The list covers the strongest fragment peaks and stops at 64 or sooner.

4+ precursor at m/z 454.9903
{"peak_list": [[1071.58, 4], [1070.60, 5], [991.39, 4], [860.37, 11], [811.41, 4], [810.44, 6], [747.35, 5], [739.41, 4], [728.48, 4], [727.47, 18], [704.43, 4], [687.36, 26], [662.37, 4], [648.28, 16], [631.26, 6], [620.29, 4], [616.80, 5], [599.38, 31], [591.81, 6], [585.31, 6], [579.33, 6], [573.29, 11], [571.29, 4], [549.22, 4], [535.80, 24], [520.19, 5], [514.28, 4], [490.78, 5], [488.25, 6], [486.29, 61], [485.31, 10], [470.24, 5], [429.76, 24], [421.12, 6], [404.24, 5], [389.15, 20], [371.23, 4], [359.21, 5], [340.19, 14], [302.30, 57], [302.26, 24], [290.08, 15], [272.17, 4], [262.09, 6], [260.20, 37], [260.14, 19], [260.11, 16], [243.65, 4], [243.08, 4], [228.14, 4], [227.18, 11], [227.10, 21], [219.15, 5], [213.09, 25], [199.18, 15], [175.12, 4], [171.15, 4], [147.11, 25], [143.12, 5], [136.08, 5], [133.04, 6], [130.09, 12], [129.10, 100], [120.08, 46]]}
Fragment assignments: y1+ (147.11) | y2+ (260.20) | y4+ (486.29) | y4++ (243.65) | y5+ (599.38) | y6+ (727.47) | y7++ (429.76) | y9+ (1070.60) | y9++ (535.80) | y14+++ (573.29) | b2+ (260.11) | b3+ (389.15) | b4+ (520.19) | b5+ (648.28) | b6+ (747.35) | y1-H2O+ (129.10) | y1-NH3+ (130.09) | y3-H2O+ (371.23) | b5-NH3+ (631.26) | a5+ (620.29) | internal-LPE (340.19) | internal-MKV (359.21) | internal-C[Carbamidomethyl]EM (421.12) | internal-EMKV (488.25) | internal-C[Carbamidomethyl]EMK (549.22) | imm C(cam) (133.04)
Proposed peptide: VC[Carbamidomethyl]EMKVPDMKLPEIK (99%)
PTMs: carbamidomethylation on C2
Calculated monoisotopic mass: 1815.9297 Da
Precursor error: +1.3 ppm
Bonds covered: 12 of 14
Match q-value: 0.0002
Taxon: Homo sapiens
Order not shown by the fragments: P7-D8, P12-E13

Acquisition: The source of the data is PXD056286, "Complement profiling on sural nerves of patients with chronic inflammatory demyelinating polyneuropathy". The origin of the sample is Homo sapiens. Experimental condition: material: sural nerve. For digestion, trypsin was used. Instrument used: Q Exactive HF. Fragmentation used: HCD.